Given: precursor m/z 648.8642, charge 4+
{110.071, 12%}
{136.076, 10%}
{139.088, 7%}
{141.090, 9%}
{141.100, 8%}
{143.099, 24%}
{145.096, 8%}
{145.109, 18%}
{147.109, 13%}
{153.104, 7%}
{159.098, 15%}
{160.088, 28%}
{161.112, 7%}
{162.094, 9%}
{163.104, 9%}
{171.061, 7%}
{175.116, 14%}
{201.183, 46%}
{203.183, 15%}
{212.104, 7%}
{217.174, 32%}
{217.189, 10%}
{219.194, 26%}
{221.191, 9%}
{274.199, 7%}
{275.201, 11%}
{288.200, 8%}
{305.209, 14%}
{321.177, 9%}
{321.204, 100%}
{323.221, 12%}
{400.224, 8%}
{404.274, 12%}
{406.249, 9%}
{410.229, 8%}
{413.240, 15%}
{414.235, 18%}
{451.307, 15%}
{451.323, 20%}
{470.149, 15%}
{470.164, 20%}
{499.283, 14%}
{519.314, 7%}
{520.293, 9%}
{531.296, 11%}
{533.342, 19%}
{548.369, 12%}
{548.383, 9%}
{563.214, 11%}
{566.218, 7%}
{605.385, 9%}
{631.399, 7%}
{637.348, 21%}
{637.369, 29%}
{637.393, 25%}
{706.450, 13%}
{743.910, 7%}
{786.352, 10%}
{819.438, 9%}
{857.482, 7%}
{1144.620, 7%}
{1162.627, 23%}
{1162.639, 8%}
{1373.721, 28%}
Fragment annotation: tag ion = 305.209 | b5²⁺ = 410.229 | y1 = 451.323 | b7²⁺ = 531.296 | y2 = 548.369 | y3 = 605.385 | y4 = 706.450 | b11²⁺ = 743.910 | b8-H2O = 1144.620 | b8 = 1162.639 | b10 = 1373.721
Hits: {"(+304.21)-GSRVDIETPNLEGTLTGPK(+304.21)": 0.90}
PTMs: an iTRAQ 8-plex tag on the N-terminus and an iTRAQ 8-plex tag on K19; Calculated monoisotopic mass: 2591.4380 Da; Cleavages seen: 9 of 18; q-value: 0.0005; Organism: Mus musculus

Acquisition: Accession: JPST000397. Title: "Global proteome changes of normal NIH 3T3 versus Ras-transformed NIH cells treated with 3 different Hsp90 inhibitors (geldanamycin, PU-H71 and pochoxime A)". This sample is of Mus musculus origin. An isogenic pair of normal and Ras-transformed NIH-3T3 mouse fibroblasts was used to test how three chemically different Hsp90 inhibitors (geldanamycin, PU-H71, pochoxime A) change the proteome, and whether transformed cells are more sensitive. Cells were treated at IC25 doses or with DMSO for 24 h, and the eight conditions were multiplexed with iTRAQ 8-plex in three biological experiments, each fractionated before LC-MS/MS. Recorded for this sample: material: cultured fibroblast cells; time: 24 h treatment; medium: DMEM with 10% fetal bovine serum; mixed in run: normal NIH-3T3 and Ras-transformed NIH-3T3 cells treated with vehicle (DMSO), geldanamycin, PU-H71 or pochoxime A. Protease for the digest: trypsin. These spectra were measured on TripleTOF 5600.